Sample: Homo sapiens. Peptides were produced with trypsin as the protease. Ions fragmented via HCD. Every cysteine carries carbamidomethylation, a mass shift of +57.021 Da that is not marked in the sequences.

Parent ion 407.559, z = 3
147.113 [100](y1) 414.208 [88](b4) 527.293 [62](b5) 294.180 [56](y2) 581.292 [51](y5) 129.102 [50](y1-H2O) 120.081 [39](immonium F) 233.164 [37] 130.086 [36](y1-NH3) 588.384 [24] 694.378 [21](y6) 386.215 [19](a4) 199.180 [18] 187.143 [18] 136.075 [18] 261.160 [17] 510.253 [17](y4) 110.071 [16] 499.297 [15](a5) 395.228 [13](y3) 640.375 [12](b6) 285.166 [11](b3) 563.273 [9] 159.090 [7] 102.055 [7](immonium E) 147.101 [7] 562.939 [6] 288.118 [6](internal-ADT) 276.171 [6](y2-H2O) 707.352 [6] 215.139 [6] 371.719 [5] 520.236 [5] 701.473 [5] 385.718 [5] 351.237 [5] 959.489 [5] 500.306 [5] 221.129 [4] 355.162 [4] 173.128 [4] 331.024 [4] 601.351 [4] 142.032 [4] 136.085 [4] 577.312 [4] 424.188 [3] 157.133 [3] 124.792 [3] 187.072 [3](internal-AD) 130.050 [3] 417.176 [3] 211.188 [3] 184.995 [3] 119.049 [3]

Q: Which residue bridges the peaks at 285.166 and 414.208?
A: Gap: 129.042 | Match: glutamate (E) | Residue mass: 129.043

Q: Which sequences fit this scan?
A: RGAEILADTFK
Conf.: near certain, 99%

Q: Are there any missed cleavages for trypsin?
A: Cleavage did not occur after R1; the total is 1.